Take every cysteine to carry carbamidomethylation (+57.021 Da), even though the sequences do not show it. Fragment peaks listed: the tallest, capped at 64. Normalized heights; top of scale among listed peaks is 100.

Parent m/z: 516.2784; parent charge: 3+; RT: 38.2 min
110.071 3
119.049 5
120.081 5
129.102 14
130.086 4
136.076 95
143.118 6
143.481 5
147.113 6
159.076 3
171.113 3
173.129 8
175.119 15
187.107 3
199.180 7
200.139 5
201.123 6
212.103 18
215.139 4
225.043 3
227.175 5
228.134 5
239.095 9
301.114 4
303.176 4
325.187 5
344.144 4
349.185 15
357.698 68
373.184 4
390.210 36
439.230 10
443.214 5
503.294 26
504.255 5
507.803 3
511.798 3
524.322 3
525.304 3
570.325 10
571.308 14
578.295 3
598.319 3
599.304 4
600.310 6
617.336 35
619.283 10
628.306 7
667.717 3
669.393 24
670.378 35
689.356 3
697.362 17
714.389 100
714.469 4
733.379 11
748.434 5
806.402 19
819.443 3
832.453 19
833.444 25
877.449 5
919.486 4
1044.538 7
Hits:
* VKN[+0.9840]LDVYPNISQR	probable
Modifications: deamidation on N3; Precursor error: -1.1 ppm; Explained intensity: 70%; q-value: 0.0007; Observed mass: 1545.813 Da
Peaks accounted for:
110.071 3 n/a
119.049 5 n/a
120.081 5 n/a
129.102 14 n/a
130.086 4 n/a
136.076 95 imm. Y
143.118 6 n/a
143.481 5 n/a
147.113 6 n/a
159.076 3 n/a
171.113 3 n/a
173.129 8 internal IS-CO
175.119 15 y1
187.107 3 n/a
199.180 7 n/a
200.139 5 internal NI-CO
201.123 6 internal IS
212.103 18 internal PN
215.139 4 n/a
225.043 3 n/a
227.175 5 n/a
228.134 5 internal NI
239.095 9 n/a
301.114 4 n/a
303.176 4 y2
325.187 5 b3-H2O
344.144 4 internal N[+0.9840]LD
349.185 15 y6-NH3++
357.698 68 y6++
373.184 4 y3-NH3
390.210 36 y3
439.230 10 y7++
443.214 5 internal N[+0.9840]LDV
503.294 26 y4
504.255 5 n/a
507.803 3 n/a
511.798 3 n/a
524.322 3 n/a
525.304 3 n/a
570.325 10 n/a
571.308 14 b5
578.295 3 n/a
598.319 3 n/a
599.304 4 n/a
600.310 6 y5-NH3
617.336 35 y5
619.283 10 n/a
628.306 7 n/a
667.717 3 n/a
669.393 24 n/a
670.378 35 b6
689.356 3 n/a
697.362 17 y6-NH3
714.389 100 y6
714.469 4 n/a
733.379 11 n/a
748.434 5 n/a
806.402 19 n/a
819.443 3 n/a
832.453 19 n/a
833.444 25 b7
877.449 5 y7
919.486 4 n/a
1044.538 7 b9

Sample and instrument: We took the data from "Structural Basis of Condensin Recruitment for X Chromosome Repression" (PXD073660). Sample origin: Caenorhabditis elegans. Recorded for this sample: treatment: BS3 cross-linking; dose: 0.5 mM BS3; extract: in-gel trypsin digest of cross-linked bands. Proteins were digested with trypsin. For these measurements the instrument was Orbitrap Ascend.